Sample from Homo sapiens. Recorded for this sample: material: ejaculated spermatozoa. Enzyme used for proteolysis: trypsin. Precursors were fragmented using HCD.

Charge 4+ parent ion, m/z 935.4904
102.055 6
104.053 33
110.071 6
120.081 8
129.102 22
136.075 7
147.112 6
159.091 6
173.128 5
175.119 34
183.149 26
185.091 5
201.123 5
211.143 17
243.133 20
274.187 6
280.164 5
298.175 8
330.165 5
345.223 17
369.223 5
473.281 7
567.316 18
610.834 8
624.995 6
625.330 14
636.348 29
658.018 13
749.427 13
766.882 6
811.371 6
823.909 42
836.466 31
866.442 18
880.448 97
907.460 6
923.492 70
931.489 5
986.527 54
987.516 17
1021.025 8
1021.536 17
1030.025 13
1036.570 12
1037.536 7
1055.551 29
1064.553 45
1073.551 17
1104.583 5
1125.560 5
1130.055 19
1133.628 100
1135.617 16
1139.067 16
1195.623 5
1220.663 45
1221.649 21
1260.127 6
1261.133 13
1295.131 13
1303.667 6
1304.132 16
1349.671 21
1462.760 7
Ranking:
* LRPEVITDENLHDNILVSSMLESPISSLYQAVR, probability 0.99
Formula: C163H268N44O54S
Calculated mass: 3737.9298 Da
Error: +0.7 ppm
Bonds covered: 20 of 32
Protein: Cytoplasmic dynein 2 heavy chain 1 (DYNC2H1, Q8NCM8)
Observed mass: 3737.932 Da
Matched peaks: 1133.628 y(10) | 880.448 b(15)²⁺ | 923.492 y(8) | 986.527 b(17)²⁺ | 1220.663 y(11) | 1064.553 b(19)-H2O²⁺ | 823.909 b(14)²⁺ | 175.119 y(1) | 104.053 imm M | 836.466 y(7) | 636.348 y(5) | 183.149 PI-CO internal | 243.133 LE internal | 1130.055 b(20)-H2O²⁺ | 567.316 y(10)²⁺ | 1073.551 b(19)²⁺ | 1021.536 b(18)-NH3²⁺ | 211.143 PI internal | 345.223 y(3) | 1139.067 b(20)²⁺ | 1295.131 b(23)-NH3²⁺ | 749.427 y(6) | 1030.025 b(18)²⁺ | 658.018 b(17)³⁺ | 1036.570 y(9) | 298.175 SPI internal | 610.834 y(11)²⁺ | 1021.025 b(18)-H2O²⁺ | 473.281 y(4) | 136.075 imm Y | 102.055 imm E | 624.995 b(16)³⁺ | 1303.667 b(23)²⁺ | 766.882 b(13)²⁺ | 110.071 imm H | 274.187 y(2) | 1260.127 b(22)²⁺ | 173.128 IS-CO internal | 201.123 IS internal | 330.165 ITD internal | 185.091 SP internal | 1195.623 b(21)²⁺ | 280.164 SPI-H2O internal